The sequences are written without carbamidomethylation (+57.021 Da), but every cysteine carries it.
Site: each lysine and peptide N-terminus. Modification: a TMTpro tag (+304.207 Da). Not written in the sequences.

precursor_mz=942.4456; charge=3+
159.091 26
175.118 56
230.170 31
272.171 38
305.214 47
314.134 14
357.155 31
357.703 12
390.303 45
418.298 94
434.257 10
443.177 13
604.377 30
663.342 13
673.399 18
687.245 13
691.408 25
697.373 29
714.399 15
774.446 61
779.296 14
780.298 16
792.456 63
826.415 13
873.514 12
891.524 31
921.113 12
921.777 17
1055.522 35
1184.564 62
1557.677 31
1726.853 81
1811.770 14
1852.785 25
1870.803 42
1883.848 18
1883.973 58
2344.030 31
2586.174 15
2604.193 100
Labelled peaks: 175.118 -> y(1) | 272.171 -> y(2) | 714.399 -> y(6) | 357.703 -> y(6)²⁺ | 418.298 -> b(1) | 604.377 -> b(2) | 691.408 -> b(3) | 792.456 -> b(4) | 891.524 -> b(5) | 697.373 -> y(6)-NH3 | 826.415 -> y(7)-NH3 | 1055.522 -> y(9)-CH4SO | 1184.564 -> y(10)-CH4SO | 1557.677 -> y(13)-CH4SO | 1870.803 -> y(16)-CH4SO | 2344.030 -> y(20)-CH4SO | 673.399 -> b(3)-H2O | 774.446 -> b(4)-H2O | 873.514 -> b(5)-H2O | 390.303 -> a(1) | 921.113 -> prec-CH4SO³⁺ | 314.134 -> internal PTD | 443.177 -> internal PTDE | 687.245 -> internal PTDEED | 159.091 -> W immonium | 305.214 -> whole tag
Peptide: IWSTVPTDEEDEM(+15.99)EEATNRPR
Estimated confidence: high, 90%
Modified residues: oxidation on M13 | Calculated mass: 2824.3146 Da | Error: +0.1 ppm | Explained intensity: 66% | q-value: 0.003 | From protein: Ribosome biogenesis protein WDR12 (Wdr12, Q9JJA4) | Protein's organism: Mus musculus | Precursor neutral mass: 2824.315 Da | Order not shown by the fragments: P6-E15, A16-R19

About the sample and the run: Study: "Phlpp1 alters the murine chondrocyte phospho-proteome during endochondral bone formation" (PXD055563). Sample species: Mus musculus. The peptides come from proteins digested with trypsin. Acquired on Orbitrap Fusion Lumos.